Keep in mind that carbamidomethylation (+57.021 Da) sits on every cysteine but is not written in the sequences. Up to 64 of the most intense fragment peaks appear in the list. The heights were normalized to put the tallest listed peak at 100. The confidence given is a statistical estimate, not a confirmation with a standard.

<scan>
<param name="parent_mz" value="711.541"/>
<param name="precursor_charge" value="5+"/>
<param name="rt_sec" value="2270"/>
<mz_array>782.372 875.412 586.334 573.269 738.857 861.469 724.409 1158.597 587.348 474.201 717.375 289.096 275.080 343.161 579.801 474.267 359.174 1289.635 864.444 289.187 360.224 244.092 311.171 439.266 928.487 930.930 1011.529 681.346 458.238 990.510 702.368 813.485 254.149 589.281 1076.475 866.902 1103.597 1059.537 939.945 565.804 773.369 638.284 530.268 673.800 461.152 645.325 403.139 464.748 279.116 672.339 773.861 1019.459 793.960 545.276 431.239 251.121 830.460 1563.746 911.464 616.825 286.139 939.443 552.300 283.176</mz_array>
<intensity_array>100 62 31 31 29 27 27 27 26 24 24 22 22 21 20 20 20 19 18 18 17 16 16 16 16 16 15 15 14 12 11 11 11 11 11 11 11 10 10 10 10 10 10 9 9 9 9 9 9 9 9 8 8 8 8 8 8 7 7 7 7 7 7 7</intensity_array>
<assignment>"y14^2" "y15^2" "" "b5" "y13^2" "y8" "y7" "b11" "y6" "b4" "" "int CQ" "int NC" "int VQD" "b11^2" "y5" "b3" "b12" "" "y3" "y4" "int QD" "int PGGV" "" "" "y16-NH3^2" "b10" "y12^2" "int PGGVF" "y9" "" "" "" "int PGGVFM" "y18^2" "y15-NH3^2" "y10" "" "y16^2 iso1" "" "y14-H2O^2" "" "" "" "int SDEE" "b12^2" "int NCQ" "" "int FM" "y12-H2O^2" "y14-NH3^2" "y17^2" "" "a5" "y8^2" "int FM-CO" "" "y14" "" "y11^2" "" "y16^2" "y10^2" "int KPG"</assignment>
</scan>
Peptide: MVQDVKPGGVFMINCQWSDEELEHHLNAAAK, probability 99%
Matched intensity: 78%
Backbone bonds with an ion: 22 of 30
Protein match: Pyruvate:ferredoxin oxidoreductase (nifJ, C7GD83)
Position in protein: 502-532
Organism: Roseburia intestinalis
Observed mass: 3552.669 Da

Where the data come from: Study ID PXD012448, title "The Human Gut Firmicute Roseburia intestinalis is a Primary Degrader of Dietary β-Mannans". The sample was prepared from Roseburia intestinalis L1-82. Protease: trypsin. Spectra from Q Exactive, fragmentation method HCD.